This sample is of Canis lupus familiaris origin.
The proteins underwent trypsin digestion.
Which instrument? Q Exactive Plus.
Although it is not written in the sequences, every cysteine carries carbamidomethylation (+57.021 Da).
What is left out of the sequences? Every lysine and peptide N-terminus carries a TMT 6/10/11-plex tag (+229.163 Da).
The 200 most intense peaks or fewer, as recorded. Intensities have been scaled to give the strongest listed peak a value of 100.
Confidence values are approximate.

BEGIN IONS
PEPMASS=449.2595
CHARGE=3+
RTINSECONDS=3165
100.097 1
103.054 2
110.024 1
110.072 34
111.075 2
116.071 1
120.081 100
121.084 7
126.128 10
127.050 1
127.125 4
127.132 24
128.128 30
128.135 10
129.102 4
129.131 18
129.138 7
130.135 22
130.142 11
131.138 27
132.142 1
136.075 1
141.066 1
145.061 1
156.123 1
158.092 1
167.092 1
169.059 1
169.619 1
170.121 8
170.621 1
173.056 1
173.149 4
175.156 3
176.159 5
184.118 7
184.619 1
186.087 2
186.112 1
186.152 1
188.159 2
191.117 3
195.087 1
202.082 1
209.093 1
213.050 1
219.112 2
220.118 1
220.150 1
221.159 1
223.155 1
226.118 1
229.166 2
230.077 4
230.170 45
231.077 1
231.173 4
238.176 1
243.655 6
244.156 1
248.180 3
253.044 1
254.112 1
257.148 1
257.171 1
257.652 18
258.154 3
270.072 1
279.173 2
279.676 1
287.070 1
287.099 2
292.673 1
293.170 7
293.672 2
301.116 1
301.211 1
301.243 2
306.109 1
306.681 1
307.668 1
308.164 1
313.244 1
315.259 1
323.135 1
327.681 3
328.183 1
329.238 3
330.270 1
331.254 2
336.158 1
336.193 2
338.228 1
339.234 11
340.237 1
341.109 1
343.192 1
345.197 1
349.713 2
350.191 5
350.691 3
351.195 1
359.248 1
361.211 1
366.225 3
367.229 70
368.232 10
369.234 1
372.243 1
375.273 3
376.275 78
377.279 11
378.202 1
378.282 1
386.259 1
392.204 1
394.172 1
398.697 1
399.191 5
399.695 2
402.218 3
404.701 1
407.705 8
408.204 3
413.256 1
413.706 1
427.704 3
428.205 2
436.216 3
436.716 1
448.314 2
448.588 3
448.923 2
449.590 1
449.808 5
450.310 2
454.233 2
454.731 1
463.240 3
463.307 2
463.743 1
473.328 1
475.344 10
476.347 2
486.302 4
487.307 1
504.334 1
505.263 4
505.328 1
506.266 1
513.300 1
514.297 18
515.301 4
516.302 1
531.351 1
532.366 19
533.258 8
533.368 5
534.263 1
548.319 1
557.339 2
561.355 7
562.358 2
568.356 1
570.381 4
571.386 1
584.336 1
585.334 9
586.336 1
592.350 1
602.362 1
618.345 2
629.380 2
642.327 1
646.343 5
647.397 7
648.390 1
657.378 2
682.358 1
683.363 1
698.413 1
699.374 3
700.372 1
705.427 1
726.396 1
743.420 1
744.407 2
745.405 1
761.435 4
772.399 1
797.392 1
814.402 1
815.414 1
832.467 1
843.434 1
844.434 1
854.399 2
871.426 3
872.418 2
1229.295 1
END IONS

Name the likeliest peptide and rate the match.
HFANDGVK (prob. 99%)

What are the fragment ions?
imm(H) 110.072, imm(H) iso1 111.075, imm(F) 120.081, imm(F) iso1 121.084, reporter ion 126.128, reporter ion 127.125, reporter ion 127.132, reporter ion 128.128, reporter ion 128.135, reporter ion 129.131, reporter ion 129.138, reporter ion 130.135, reporter ion 130.142, reporter ion 131.138, reporter ion iso1 132.142, internal DG-CO 145.061, internal AN-CO 158.092, internal DG 173.056, b1^2+ 184.118, b1^2+ iso1 184.619, internal AN 186.087, internal FA-CO 191.117, internal ND-CO 202.082, internal FA 219.112, internal ND 230.077, tag ion 230.170, tag ion iso1 231.173, y2^2+ 238.176, b2^2+ 257.652, b2^2+ iso1 258.154, internal NDG 287.099, b3^2+ 293.170, b3^2+ iso1 293.672, internal AND 301.116, a1 339.234, a1 iso1 340.237, b4^2+ 350.191, b4^2+ iso1 350.691, b4^2+ iso2 351.195, y1-NH3 359.248, b1 367.229, b1 iso1 368.232, b1 iso2 369.234, y1 376.275, y1 iso1 377.279, y1 iso2 378.282, b5-H2O^2+ 398.697, b5-NH3^2+ 399.191, b5-NH3^2+ iso1 399.695, b5^2+ 407.705, b5^2+ iso1 408.204, b6-NH3^2+ 427.704, b6-NH3^2+ iso1 428.205, b6^2+ 436.216, b6^2+ iso1 436.716, y2 475.344, y2 iso1 476.347, a2 486.302, a2 iso1 487.307, b2 514.297, b2 iso1 515.301, b2 iso2 516.302, y3 532.366, y3 iso1 533.368, a3 557.339, b3 585.334, b3 iso1 586.336, y4-H2O 629.380, y4 647.397, b4 699.374, b4 iso1 700.372, y5-H2O 743.420, y5-NH3 744.407, y5-NH3 iso1 745.405, y5 761.435, b5 814.402, y6 832.467, a6 843.434, a6 iso1 844.434, b6-NH3 854.399, b6 871.426
Another precursor seems to contribute: DGMLHGQK (3+), giving b2 402.218, y2 504.334, b3 533.258, y3 561.355, b4 646.343, y4 698.413